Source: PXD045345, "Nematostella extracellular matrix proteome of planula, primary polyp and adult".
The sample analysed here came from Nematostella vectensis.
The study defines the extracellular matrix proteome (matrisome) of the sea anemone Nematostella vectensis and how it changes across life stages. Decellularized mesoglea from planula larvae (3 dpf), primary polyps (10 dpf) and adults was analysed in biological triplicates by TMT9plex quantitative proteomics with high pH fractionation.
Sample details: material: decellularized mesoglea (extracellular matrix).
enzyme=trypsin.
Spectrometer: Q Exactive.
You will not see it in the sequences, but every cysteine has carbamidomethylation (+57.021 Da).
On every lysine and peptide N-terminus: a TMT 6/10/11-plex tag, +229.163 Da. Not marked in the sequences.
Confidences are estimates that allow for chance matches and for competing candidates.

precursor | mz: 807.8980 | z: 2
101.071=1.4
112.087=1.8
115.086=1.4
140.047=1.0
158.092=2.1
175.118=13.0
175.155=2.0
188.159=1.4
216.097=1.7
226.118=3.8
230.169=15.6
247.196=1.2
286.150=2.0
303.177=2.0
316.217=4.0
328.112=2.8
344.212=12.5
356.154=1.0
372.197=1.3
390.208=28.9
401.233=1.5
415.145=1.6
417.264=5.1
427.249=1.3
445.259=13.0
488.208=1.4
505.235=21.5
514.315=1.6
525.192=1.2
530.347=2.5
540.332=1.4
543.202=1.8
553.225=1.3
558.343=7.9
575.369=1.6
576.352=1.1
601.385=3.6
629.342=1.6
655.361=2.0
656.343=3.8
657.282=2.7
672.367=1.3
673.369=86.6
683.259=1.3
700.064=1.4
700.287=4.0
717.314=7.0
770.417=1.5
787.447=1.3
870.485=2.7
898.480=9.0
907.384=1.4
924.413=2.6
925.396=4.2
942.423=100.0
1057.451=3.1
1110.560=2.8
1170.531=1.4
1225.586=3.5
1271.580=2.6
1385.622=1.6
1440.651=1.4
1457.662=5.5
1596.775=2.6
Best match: NTLDPQPDDSQR [99%]
PTMs: only the fixed ones; Elemental formula: C63[13C]4H108N19[15N]O26; Theoretical neutral mass: 1613.7848 Da; Error: -2.1 ppm; Bond coverage: 10 of 11; Protein: MAM and LDL-receptor class A domain-containing protein (NEMVEDRAFT_v1g239043, A7RL31); Species: Nematostella vectensis; Observed mass: 1613.781 Da; Order not shown by the fragments: P7-D8
Peak assignments:
y_8 942.42
b_4 673.37
y_3 390.21
y_4 505.24
cleaved tag 230.17
y_1 175.12
b_2 445.26
b_1 344.21
b_6 898.48
b_3 558.34
y_6 717.31
a_2 417.26
y_8-NH3 925.40
y_6-NH3 700.29
a_1 316.22
int. PQ 226.12
b_4-NH3 656.34
b_9 1225.59
y_9 1057.45
b_8 1110.56
int. PDD 328.11
a_6 870.49
y_11 1271.58
y_8-H2O 924.41
a_3 530.35
y_1-NH3 158.09
y_2-NH3 286.15
b_4-H2O 655.36
y_2 303.18
int. PDDSQ 543.20
imm. R-NH3 112.09
int. SQ 216.10
int. PDDS 415.15
b_5 770.42
imm. Q 101.07
b_3-H2O 540.33
y_4-NH3 488.21
y_10 1170.53
int. PQPDD 553.23
b_2-H2O 427.25
y_3-H2O 372.20